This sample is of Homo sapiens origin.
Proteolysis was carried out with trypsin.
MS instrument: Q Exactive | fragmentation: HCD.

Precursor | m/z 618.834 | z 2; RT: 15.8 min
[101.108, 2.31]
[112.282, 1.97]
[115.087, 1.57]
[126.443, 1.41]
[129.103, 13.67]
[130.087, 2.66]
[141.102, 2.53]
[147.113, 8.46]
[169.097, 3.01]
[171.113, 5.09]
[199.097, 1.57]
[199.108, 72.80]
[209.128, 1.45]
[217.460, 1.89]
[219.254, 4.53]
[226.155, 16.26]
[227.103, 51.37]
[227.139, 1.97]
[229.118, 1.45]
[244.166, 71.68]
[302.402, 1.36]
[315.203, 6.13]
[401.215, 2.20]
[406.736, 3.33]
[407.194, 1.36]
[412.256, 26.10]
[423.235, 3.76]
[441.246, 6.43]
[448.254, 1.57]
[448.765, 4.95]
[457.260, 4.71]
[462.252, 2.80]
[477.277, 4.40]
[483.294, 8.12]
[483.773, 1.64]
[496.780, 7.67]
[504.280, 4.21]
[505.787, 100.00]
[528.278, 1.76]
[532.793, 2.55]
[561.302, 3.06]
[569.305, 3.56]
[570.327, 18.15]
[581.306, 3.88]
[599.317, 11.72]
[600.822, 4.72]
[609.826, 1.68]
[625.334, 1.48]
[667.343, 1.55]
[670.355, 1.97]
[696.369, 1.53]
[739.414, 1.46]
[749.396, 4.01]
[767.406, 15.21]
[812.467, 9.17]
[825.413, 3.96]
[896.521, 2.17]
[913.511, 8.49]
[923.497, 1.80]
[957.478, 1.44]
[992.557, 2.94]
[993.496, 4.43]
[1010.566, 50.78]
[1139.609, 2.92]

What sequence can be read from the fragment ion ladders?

For the precursor at m/z 618.834 in charge state 2+, the neutral mass is 1235.653 Da.

y ladder, starting at 19.018 for water plus a proton, read from the C-terminus:
y1 147.113: +128.095 = K
y2 244.166: +97.053 = P
y3 315.203: +71.037 = A
y4 412.256: +97.053 = P
y5 483.294: +71.038 = A
y6 570.327: +87.033 = S
y ion 812.467: +242.140 = possibly E + L/I, or K + N (order not shown)
y ion 913.511: +101.044 = T
y ion 1010.566: +97.055 = P
y ion 1139.609: +129.043 = E
Step from the last y ion to MH+: 97.05 = P

b-ion ladder, read starting at the N-terminus, from a single proton (1.007):
b2 227.103: +226.096 = possibly E + P (order not shown)
b ion 667.343: +440.240 = a gap that this step does not resolve
b ion 825.413: +158.070 = possibly A + S, or G + T (order not shown)
b ion 993.496: +168.083 = possibly A + P (order not shown)
Gap from the last b ion to MH+ - H2O: 225.15 = possibly K + P (order not shown)

Sequence with mass gaps: PEPT(242.140 Da)SAPAPK.

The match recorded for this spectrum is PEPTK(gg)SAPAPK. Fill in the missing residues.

242.140: K(gg), 242.138 by calculation
Its calculated mass is 1235.651 Da, and the precursor gives 1235.653.

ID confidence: high, 99%
Peak annotations: [(101.11, "imm K"), (129.10, "y1-H2O"), (130.09, "y1-NH3"), (141.10, "int. AP-CO"), (147.11, "y1"), (169.10, "int. AP"), (199.11, "a2"), (226.16, "y2-H2O"), (227.10, "b2"), (227.14, "y2-NH3"), (244.17, "y2"), (315.20, "y3"), (401.22, "int. K(gg)SA"), (406.74, "y7²⁺"), (407.19, "b4-H2O"), (412.26, "y4"), (423.24, "int. PTK(gg)-H2O"), (441.25, "int. PTK(gg)"), (448.25, "y8-H2O²⁺"), (457.26, "y8²⁺"), (483.29, "y5"), (496.78, "y9-H2O²⁺"), (505.79, "y9²⁺"), (528.28, "int. PTK(gg)S"), (561.30, "y10-H2O²⁺"), (570.33, "y6"), (599.32, "int. PTK(gg)SA"), (609.83, "precursor-H2O²⁺"), (667.34, "b5"), (696.37, "int. PTK(gg)SAP"), (812.47, "y7"), (825.41, "b7"), (913.51, "y8"), (992.56, "y9-H2O"), (993.50, "b9"), (1010.57, "y9"), (1139.61, "y10")]